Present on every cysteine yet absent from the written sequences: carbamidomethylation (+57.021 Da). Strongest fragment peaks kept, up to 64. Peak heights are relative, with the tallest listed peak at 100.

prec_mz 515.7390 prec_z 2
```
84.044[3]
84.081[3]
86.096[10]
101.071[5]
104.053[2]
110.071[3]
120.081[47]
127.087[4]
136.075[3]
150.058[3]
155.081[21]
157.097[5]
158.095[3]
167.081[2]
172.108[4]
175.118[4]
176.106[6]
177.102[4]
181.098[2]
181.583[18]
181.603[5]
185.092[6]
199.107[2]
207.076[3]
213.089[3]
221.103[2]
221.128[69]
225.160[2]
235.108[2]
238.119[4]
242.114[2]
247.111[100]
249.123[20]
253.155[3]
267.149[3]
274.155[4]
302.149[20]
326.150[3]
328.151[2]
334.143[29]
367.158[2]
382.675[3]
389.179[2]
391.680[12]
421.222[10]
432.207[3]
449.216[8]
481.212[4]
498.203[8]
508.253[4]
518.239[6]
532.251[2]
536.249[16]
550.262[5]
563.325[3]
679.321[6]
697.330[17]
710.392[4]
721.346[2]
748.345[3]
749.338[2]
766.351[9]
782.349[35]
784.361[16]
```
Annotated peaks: 150.058 = y1+ +M, 247.111 = y2+ +P, 334.143 = y3+ +S, 481.212 = y4+ +F, 782.349 = y7+ +PGF, 249.123 = b2+ +TF, 550.262 = b5+ +PGF, 697.330 = b6+ +F, 784.361 = b7+ +S, 532.251 = b5-H2O+, 679.321 = b6-H2O+, 766.351 = b7-H2O+, 221.128 = a2+, 127.087 = int(PG-CO), 155.081 = int(PG), 157.097 = int(SP-CO), 167.081 = int(SP-H2O), 185.092 = int(SP), 235.108 = int(FS), 302.149 = int(FPG), 449.216 = int(FPGF), 536.249 = int(PGFFS), 104.053 = immonium M, 120.081 = immonium F
ID: TFPGFFSPM (prob. 0.99)
Modifications: none
Elemental formula: C51H67N9O12S
Error: +0.4 ppm
Matched intensity: 72%
Termini: one end was not made by the enzyme

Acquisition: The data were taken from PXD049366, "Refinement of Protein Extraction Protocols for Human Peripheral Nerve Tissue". Species sampled: Homo sapiens. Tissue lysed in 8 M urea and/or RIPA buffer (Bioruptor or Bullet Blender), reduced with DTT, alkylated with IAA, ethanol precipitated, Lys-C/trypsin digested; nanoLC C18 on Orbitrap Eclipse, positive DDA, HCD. enzyme=trypsin. The peptide ions were fragmented by HCD; the mass spectrometer was Orbitrap Eclipse.